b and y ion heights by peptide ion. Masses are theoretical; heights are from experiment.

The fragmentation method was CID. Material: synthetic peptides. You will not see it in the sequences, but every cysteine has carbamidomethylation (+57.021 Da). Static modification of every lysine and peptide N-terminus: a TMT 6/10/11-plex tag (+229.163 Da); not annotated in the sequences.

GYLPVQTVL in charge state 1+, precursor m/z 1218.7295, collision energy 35
450.255/370 <b2+>|563.339/989 <b3+>|
656.398/60 <y6+>|660.392/100 <b4+>|
759.460/420 <b5+>|769.482/50 <y7+>|
887.519/659 <b6+>|988.567/769 <b7+>|
1087.635/999 <b8+>

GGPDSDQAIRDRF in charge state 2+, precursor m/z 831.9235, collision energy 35
287.192/20 <b1+>|322.187/150 <y2+>|
344.213/20 <b2+>|437.214/40 <y3+>|
453.251/10 <y7++>|554.281/50 <y9++>|
556.293/719 <b4+>|613.820/50 <b10++>|
643.325/20 <b5+>|660.321/30 <y11++>|
671.333/130 <b11++>|688.831/50 <y12++>|
706.399/20 <y5+>|749.384/849 <b12++>|
758.352/999 <b6+>|777.437/40 <y6+>|
886.410/10 <b7+>|905.495/360 <y7+>|
957.448/20 <b8+>|1070.532/30 <b9+>|
1107.554/320 <y9+>|1226.633/60 <b10+>|
1341.660/250 <b11+>

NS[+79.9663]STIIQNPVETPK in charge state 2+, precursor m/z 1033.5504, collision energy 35
344.213/70 <b1+>|376.276/200 <y1+>|
473.328/929 <y2+>|511.211/80 <b2+>|
574.376/490 <y3+>|598.244/10 <b3+>|
684.408/10 <y10++>|699.291/30 <b4+>|
703.419/250 <y4+>|802.487/40 <y5+>|
812.375/90 <b5+>|861.947/20 <y13++>|
899.540/999 <y6+>|925.459/370 <b6+>|
1013.583/300 <y7+>|1053.518/310 <b7+>|
1141.641/350 <y8+>|1167.561/539 <b8+>|
1254.725/579 <y9+>|1264.614/40 <b9+>|
1363.682/150 <b10+>|1367.810/150 <y10+>|
1468.857/90 <y11+>|1492.725/300 <b11+>|
1555.889/250 <y12+>|1593.772/30 <b12+>|
1690.825/10 <b13+>|1722.888/20 <y13+>

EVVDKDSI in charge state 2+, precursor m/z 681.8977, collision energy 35
359.213/130 <b1+>|458.281/90 <b2+>|
515.321/70 <b5++>|557.350/80 <b3+>|
572.834/999 <b6++>|616.350/400 <b7++>|
672.377/490 <b4+>|691.419/310 <y4+>|
806.446/90 <y5+>|905.514/100 <y6+>|
1004.583/110 <y7+>

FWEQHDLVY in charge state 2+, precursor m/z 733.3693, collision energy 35
479.243/48 <b5++>|536.756/644 <b6++>|
593.298/790 <b7++>|642.832/999 <b8++>|
646.320/32 <y5+>|692.361/113 <b3+>|
820.419/145 <b4+>|957.478/64 <b5+>|
1072.505/32 <b6+>

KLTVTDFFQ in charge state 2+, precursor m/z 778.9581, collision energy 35
294.145/40 <y2+>|441.213/10 <y3+>|
450.818/60 <b4++>|501.342/50 <b5++>|
558.855/999 <b6++>|587.428/50 <b1+>|
632.389/829 <b7++>|657.288/10 <y5+>|
700.512/40 <b2+>|705.924/809 <b8++>|
756.356/30 <y6+>|801.560/40 <b3+>|
900.628/80 <b4+>|1001.676/40 <b5+>|
1116.703/90 <b6+>|1263.771/100 <b7+>|
1410.840/50 <b8+>

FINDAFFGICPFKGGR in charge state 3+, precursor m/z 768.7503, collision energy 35
377.239/136 <b1+>|445.774/114 <y6++>|
490.323/91 <b2+>|525.789/136 <y7++>|
582.331/68 <y8++>|604.366/91 <b3+>|
610.842/114 <y9++>|646.420/68 <y4+>|
684.376/227 <y10++>|719.393/704 <b4+>|
757.911/45 <y11++>|790.430/204 <b5+>|
793.488/999 <y5+>|850.943/91 <y13++>|
890.541/295 <y6+>|907.964/182 <y14++>|
937.498/250 <b6+>|964.506/272 <y15++>|
1008.544/45 <b13++>|1037.055/45 <b14++>|
1050.572/182 <y7+>|1065.566/227 <b15++>|
1084.567/68 <b7+>|1141.588/159 <b8+>|
1163.656/23 <y8+>|1220.677/91 <y9+>|
1254.672/68 <b9+>|1367.745/23 <y10+>|
1414.703/23 <b10+>

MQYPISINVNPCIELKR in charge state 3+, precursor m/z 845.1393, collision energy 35
323.234/48 <y3++>|361.211/143 <b1+>|
444.297/48 <y5++>|489.269/476 <b2+>|
524.313/48 <y6++>|532.377/48 <y2+>|
572.839/285 <y7++>|629.861/190 <y8++>|
645.461/119 <y3+>|652.333/619 <b3+>|
679.395/119 <y9++>|736.416/190 <y10++>|
749.385/71 <b4+>|774.503/119 <y4+>|
792.958/238 <y11++>|836.474/190 <y12++>|
862.469/285 <b5+>|887.588/95 <y5+>|
893.016/71 <y13++>|941.543/999 <y14++>|
949.501/190 <b6+>|1023.074/309 <y15++>|
1047.618/95 <y6+>|1062.586/143 <b7+>|
1087.104/143 <y16++>|1144.671/619 <y7+>|
1176.628/143 <b8+>|1180.150/238 <b16++>|
1258.714/214 <y8+>|1275.697/95 <b9+>|
1357.782/48 <y9+>|1389.740/143 <b10+>|
1471.825/71 <y10+>|1671.941/24 <y12+>

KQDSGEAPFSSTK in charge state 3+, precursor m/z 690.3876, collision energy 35
358.247/38 <b2++>|376.276/192 <y1+>|
415.760/692 <b3++>|448.258/166 <y6++>|
459.276/90 <b4++>|477.323/115 <y2+>|
483.777/64 <y7++>|487.787/38 <b5++>|
548.298/26 <y8++>|552.308/653 <b6++>|
564.355/192 <y3+>|576.809/26 <y9++>|
587.827/999 <b7++>|620.325/26 <y10++>|
636.353/141 <b8++>|651.387/333 <y4+>|
677.838/51 <y11++>|709.888/128 <b9++>|
715.487/26 <b2+>|741.867/26 <y12++>|
753.404/77 <b10++>|796.920/38 <b11++>|
798.456/154 <y5+>|830.514/38 <b3+>|
847.443/64 <b12++>|895.509/512 <y6+>|
917.546/26 <b4+>|966.546/115 <y7+>|
1103.610/77 <b6+>|1152.610/26 <y9+>|
1174.647/179 <b7+>|1239.642/102 <y10+>